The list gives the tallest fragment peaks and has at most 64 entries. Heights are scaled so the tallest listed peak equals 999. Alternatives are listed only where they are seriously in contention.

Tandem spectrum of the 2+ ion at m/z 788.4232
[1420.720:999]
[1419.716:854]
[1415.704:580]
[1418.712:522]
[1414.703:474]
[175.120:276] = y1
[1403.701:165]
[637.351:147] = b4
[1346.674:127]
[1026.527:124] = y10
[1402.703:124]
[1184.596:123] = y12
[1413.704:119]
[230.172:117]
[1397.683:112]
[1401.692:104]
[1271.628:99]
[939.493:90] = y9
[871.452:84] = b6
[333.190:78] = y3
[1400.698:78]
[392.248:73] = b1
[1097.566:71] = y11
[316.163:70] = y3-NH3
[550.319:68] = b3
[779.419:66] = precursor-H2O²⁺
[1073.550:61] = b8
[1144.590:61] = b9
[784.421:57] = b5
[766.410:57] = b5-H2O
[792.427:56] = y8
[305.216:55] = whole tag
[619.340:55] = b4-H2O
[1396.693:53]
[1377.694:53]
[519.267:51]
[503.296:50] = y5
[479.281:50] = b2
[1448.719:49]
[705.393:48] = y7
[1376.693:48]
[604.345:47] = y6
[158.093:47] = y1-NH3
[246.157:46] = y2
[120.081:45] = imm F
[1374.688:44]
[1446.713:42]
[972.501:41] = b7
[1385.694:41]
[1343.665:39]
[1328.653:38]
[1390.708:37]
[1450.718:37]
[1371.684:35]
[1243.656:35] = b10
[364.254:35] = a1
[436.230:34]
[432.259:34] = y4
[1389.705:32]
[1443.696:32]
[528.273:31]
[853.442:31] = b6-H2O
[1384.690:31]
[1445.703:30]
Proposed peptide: (tmtpro)-SSASFSTTAVSAR (99%)
Mods: a TMTpro tag on the N-terminus
Mass error: +5.9 ppm
Bond coverage: 12 of 12
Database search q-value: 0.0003
Protein match: Syntaxin-binding protein 1 (Stxbp1, O08599)
Residues: 506-518
Measured neutral mass: 1574.832 Da
Residues whose order the peaks leave open: none

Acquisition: Sampled organism(s): Mus musculus. The study examines how protein solubility in mouse cerebellum changes with age, profiling soluble and insoluble (insolubilome) tissue fractions. Samples were pooled in one 18-plex TMT set, and each run is one basic pH reverse phase fraction of that pooled mix. Experimental condition: run type: fraction series; material: cerebellum; fraction: 64. The enzyme used for digestion was trypsin. Fragmentation: HCD; instrument: Orbitrap Exploris 480.